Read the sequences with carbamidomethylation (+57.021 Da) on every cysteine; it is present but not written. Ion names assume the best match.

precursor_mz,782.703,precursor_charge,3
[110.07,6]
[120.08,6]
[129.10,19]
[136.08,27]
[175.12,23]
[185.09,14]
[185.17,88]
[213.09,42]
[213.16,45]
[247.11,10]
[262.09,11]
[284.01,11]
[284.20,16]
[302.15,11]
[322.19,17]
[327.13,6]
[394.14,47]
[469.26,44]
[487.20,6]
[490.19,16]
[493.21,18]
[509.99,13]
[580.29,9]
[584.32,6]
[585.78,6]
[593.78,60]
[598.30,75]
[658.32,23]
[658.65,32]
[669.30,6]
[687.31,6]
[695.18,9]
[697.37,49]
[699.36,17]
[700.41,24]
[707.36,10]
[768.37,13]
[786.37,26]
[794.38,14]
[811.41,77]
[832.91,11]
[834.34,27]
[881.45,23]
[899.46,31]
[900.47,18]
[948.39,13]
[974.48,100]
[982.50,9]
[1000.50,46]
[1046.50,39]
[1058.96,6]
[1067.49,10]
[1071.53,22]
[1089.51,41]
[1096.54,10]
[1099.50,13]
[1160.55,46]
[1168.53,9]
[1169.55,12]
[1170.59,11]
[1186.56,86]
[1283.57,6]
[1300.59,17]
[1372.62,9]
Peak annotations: [(175.12, "y(1) +R"), (322.19, "y(2) +F"), (469.26, "y(3) +F"), (598.30, "y(4) +E"), (697.37, "y(5) +V"), (811.41, "y(6) +N"), (974.48, "y(7) +Y"), (1089.51, "y(8) +D"), (1186.56, "y(9) +P"), (593.78, "y(9)++"), (1300.59, "y(10) +N"), (213.16, "b(2) +IV"), (284.20, "b(3) +A"), (584.32, "b(5) +YH"), (786.37, "b(7) +DS"), (899.46, "b(8) +I"), (1046.50, "b(9) +M[+15.9949]"), (1160.55, "b(10) +N"), (1372.62, "b(12) +PD"), (580.29, "y(4)-H2O"), (794.38, "y(6)-NH3"), (1283.57, "y(10)-NH3"), (1058.96, "y(17)-NH3++"), (768.37, "b(7)-H2O"), (881.45, "b(8)-H2O"), (982.50, "b(9)-CH4SO"), (1096.54, "b(10)-CH4SO"), (185.17, "a(2)"), (185.09, "int PD-CO"), (213.09, "int PD"), (262.09, "int M[+15.9949]N"), (327.13, "int NPD"), (487.20, "int AYHD"), (490.19, "int NPDY"), (110.07, "immonium H"), (120.08, "immonium F"), (136.08, "immonium Y")]
Sequences that fit:
  IVAYHDSIM[+15.9949]NPDYNVEFFR - almost certain, 99%
Chemical formula: C107H152N26O32S; Calculated mass: 2345.0787 Da; Intensity explained: 71%; Bonds covered: 15 of 18; Protein's organism: Homo sapiens; Residues whose order the peaks leave open: I1-V2, Y4-H5, D6-S7

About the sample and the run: Taxonomy: Homo sapiens. Dissociation method: HCD.